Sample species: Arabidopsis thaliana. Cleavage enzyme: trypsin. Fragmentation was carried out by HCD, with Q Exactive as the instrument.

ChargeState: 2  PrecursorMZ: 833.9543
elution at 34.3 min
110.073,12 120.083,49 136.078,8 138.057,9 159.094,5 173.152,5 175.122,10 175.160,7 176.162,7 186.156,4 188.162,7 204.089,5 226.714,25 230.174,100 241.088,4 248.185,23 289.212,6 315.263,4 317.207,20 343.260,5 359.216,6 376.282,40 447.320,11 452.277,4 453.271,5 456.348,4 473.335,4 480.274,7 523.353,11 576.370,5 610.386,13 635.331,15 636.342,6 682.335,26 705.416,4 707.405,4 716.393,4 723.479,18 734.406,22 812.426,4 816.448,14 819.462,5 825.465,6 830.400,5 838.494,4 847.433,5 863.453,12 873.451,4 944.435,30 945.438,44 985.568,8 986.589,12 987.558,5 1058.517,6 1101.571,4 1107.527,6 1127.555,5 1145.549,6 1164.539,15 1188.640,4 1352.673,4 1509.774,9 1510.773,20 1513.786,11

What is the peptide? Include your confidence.
[TMT6plex]-SYSDFDISFK[TMT6plex]
Estimated probability: 0.99

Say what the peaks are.
y1	376.282
y2	523.353
y3	610.386
y4	723.479
y5	838.494
y6	985.568
b1	317.207
b2	480.274
b4	682.335
b6	944.435
a1	289.212
a2	452.277
imm F	120.083
imm Y	136.078
tag ion	230.174

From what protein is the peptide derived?
Vacuolar-sorting receptor 1 (VSR1, P93026), residues 72 to 81; the same sequence is also encoded elsewhere (other genes: 3).

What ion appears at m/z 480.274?
You are looking at b2 at m/z 480.274, which corresponds to the first 2 residues (SY), charge 1+.